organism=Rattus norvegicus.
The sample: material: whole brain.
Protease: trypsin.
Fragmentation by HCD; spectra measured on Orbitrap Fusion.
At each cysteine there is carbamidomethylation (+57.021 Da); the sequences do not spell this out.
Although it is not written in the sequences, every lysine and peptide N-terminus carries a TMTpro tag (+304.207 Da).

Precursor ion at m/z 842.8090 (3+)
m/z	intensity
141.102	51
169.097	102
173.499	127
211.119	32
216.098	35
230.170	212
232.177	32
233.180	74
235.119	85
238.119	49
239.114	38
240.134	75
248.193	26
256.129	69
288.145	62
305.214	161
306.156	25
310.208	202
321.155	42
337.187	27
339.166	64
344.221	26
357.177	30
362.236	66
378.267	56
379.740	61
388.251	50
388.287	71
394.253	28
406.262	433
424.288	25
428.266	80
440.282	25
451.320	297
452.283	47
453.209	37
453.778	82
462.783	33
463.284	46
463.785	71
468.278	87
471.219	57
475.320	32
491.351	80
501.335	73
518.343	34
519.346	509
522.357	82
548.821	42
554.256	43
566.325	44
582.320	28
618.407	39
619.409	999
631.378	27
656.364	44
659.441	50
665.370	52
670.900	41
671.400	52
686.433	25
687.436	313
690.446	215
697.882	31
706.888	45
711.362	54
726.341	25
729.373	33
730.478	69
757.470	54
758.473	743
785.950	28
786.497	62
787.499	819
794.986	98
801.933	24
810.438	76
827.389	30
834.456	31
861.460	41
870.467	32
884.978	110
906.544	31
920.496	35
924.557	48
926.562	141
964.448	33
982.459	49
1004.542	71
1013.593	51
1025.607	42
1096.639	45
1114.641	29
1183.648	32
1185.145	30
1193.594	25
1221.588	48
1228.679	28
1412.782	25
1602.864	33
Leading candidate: TLPAAPASTNTTATHPAPAK - 0.99
Mods: only the fixed ones
Molecular formula: C99[13C]14H186N26[15N]4O34
Theoretical neutral mass: 2525.4099 Da
Share of listed intensity explained: 72%
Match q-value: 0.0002
Source protein: Phosphatase and actin regulator 4 (Phactr4, A0A8I6AQY6)
Protein's organism: Rattus norvegicus
Assignments: 141.102: int PA-CO; 169.097: int PA; 211.119: int TH-CO; 216.098: int TN; 235.119: int HP; 238.119: int PAS-H2O; 239.114: int TH; 240.134: int PAA; 256.129: int PAS; 305.214: cleaved tag; 306.156: int HPA; 310.208: y3^2+; 337.187: int PAAP; 357.177: int PAST; 378.267: a1; 394.253: y5^2+; 406.262: b1; 451.320: y1; 462.783: y6^2+; 471.219: int PASTN; 491.351: a2; 501.335: b2-H2O; 519.346: b2; 522.357: y2; 548.821: y8^2+; 619.409: y3; 659.441: a4; 687.436: b4; 690.446: y4; 697.882: y11-H2O^2+; 706.888: y11^2+; 730.478: a5; 758.473: b5; 787.499: y5; 861.460: b15-H2O^2+; 870.467: b15^2+; 884.978: y15^2+; 920.496: y16^2+; 924.557: y6; 926.562: b7; 1004.542: y18^2+; 1013.593: b8; 1025.607: y7; 1096.639: y8; 1114.641: b9; 1228.679: b10; 1412.782: y11; 1602.864: b14